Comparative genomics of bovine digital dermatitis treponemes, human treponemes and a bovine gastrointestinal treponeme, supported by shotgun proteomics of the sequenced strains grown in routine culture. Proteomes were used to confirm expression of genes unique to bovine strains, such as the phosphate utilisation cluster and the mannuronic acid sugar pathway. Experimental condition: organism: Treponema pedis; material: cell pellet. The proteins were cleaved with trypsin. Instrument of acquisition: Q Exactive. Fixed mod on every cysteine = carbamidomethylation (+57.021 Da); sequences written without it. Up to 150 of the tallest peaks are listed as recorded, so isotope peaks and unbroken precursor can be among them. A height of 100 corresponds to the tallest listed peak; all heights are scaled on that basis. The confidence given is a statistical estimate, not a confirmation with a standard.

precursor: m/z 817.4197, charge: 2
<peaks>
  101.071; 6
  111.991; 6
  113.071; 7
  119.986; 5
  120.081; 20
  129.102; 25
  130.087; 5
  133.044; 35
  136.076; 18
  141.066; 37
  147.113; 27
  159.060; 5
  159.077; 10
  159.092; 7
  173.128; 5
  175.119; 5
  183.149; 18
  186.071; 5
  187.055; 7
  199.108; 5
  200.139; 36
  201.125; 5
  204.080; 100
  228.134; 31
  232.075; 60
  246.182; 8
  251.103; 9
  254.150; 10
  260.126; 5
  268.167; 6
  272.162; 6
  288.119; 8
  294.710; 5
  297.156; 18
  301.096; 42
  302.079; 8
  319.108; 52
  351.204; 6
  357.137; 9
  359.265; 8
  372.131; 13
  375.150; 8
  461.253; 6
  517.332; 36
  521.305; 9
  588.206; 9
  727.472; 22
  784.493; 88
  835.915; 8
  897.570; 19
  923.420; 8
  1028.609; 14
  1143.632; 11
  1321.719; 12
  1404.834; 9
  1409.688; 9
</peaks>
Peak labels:
147.113,y1+
246.182,y2+
359.265,y3+
517.332,y5+
727.472,y7+
784.493,y8+
897.570,y9+
1028.609,y10+
1143.632,y11+
232.075,b2+
319.108,b3+
129.102,y1-H2O+
130.087,y1-NH3+
301.096,b3-H2O+
372.131,b4-H2O+
588.206,b6-H2O+
133.044,a1+
204.080,a2+
141.066,internal AS-H2O
159.077,internal AS
254.150,internal IGT-H2O
260.126,internal SAT
268.167,internal IGP
272.162,internal IGT
288.119,internal ATD
375.150,internal SATD
Peptide: CASATDMIGPIGTLVK
Match confidence: very strong
Other contenders: n/a
Modified residues: only the fixed ones
Calculated mass: 1632.8215 Da
Cleavages seen: 11 of 15
Protein: Dihydrolipoyl dehydrogenase (lpdA, S5ZZX2)
Observed mass: 1632.825 Da
Specificity: one end was not made by the enzyme
Order not fixed by the main ion series: C1-A2, A4-T5, P10-I11, G12-T13